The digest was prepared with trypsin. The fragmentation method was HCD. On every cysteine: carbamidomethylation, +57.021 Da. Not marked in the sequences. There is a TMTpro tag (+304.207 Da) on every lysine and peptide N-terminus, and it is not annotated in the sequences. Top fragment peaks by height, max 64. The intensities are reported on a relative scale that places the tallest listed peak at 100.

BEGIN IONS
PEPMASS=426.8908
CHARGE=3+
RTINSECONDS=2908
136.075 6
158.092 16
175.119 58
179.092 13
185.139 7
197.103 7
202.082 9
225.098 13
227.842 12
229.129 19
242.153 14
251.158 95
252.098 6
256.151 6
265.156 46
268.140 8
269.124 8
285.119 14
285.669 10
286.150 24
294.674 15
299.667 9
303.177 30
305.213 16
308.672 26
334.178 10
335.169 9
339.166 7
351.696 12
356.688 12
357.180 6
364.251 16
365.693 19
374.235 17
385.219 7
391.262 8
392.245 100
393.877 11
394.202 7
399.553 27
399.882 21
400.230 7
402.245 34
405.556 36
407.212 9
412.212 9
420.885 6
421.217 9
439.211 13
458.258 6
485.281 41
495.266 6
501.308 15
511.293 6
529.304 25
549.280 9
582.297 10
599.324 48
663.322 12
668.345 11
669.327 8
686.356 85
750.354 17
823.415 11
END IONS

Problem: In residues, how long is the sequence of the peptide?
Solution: Residues: 8.

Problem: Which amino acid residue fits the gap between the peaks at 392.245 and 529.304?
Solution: Delta = 137.059; match: histidine (H) (residue mass 137.059).

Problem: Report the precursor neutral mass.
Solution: 1277.651 Da; that is (m/z − 1.00728) times 3.

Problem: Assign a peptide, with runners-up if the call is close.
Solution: {"SHSNM(ox)VQR": "99%"}

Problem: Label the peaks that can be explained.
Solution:
| m/z | ion |
|---|---|
| 392.245 | b1 |
| 686.356 | y6-64 |
| 175.119 | y1 |
| 599.324 | y5-64 |
| 265.156 | b2^2 |
| 485.281 | y4-64 |
| 405.556 | p-64^3 |
| 402.245 | y3 |
| 303.177 | y2 |
| 308.672 | b3^2 |
| 529.304 | b2 |
| 286.150 | y2-17 |
| 365.693 | b4^2 |
| 750.354 | y6 |
| 364.251 | a1 |
| 158.092 | y1-17 |
| 305.213 | tag ion |
| 501.308 | a2 |
| 225.098 | int. HS |
| 439.211 | b5^2 |
| 356.688 | b4-18^2 |
| 663.322 | y5 |
| 823.415 | y7-64 |
| 549.280 | y4 |
| 299.667 | b3-18^2 |
| 421.217 | p-17^3 |
| 202.082 | int. SN |
| 385.219 | y3-17 |
| 197.103 | int. HS-28 |
| 420.885 | p-18^3 |
| 256.151 | b2-18^2 |
| 357.180 | b4-17^2 |
| 511.293 | b2-18 |

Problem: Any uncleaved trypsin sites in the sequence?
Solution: Zero missed sites.

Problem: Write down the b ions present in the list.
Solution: b1, b2, b3, b4 and b5.

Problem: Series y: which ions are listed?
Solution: y1, y2, y3, y4, y5 and y6.